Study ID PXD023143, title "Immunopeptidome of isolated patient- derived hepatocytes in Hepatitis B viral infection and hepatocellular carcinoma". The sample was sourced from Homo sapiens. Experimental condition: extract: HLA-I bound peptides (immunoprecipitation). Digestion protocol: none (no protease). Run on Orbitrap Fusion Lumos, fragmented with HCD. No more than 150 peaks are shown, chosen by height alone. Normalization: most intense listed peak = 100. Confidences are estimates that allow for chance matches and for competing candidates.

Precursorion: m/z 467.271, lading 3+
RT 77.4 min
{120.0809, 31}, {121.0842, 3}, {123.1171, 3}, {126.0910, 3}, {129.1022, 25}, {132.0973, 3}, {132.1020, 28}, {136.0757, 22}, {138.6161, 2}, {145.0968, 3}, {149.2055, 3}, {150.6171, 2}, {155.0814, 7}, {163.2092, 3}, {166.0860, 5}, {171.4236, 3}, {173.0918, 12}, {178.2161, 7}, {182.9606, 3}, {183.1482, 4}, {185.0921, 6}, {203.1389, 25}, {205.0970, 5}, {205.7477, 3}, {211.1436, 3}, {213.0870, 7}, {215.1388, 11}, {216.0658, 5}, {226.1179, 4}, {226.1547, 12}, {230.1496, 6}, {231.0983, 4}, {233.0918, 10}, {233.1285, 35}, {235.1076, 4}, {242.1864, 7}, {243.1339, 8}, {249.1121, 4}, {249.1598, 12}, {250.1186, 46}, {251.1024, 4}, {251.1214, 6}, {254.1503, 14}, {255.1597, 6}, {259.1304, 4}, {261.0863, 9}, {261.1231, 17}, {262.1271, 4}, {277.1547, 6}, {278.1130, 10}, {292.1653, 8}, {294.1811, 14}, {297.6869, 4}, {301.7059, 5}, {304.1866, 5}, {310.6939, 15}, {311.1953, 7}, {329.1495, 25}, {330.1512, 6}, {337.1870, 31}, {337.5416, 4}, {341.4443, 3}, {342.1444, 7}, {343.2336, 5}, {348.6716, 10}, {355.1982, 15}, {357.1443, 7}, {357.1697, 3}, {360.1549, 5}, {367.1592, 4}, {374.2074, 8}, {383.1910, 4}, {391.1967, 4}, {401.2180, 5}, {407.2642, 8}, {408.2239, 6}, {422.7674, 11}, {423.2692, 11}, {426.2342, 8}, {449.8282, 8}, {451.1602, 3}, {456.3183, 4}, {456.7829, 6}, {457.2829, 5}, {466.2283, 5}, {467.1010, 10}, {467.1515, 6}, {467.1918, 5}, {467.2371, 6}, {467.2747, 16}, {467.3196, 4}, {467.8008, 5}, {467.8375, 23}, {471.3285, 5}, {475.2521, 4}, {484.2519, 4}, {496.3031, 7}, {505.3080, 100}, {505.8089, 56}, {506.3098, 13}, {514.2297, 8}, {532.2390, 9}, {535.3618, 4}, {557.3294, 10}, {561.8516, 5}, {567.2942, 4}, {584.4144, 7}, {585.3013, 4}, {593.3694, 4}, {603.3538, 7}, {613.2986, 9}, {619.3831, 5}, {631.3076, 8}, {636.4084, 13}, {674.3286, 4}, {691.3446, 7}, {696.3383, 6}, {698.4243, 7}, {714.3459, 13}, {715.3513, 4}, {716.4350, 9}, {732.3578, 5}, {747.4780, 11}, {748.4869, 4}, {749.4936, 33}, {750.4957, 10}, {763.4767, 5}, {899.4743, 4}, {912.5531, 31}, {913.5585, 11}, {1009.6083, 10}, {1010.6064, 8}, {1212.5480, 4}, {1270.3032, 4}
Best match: NYIPYLTKLKF
Chance of being right: 99%
Modified residues: none
Formula: C70H106N14O16
Calculated monoisotopic mass: 1398.7911 Da
Precursor neutral mass: 1398.791 Da
Order not shown by the fragments: N1-Y2
Assignments:
120.0809 Imm-F
121.0842 Imm-F 13C
136.0757 Imm-Y
166.0860 y1
250.1186 a2
251.1214 a2 13C
261.0863 b2-NH3
277.1547 y2-NH3
278.1130 b2
294.1811 y2
343.2336 internal LTK
374.2074 internal YIP
391.1967 b3
407.2642 y3
456.3183 internal LTKL
456.7829 y7 2+
457.2829 y7 2+ 13C
467.2747 prec 3+
471.3285 internal TKLK
475.2521 internal PYLT
496.3031 y8-H2O 2+
505.3080 y8 2+
505.8089 y8 2+ 13C
506.3098 y8 2+ 13C2
535.3618 y4
561.8516 y9 2+
603.3538 internal PYLTK
619.3831 y5-NH3
636.4084 y5
716.4350 internal PYLTKL
749.4936 y6
750.4957 y6 13C
912.5531 y7
913.5585 y7 13C
1009.6083 y8
1010.6064 y8 13C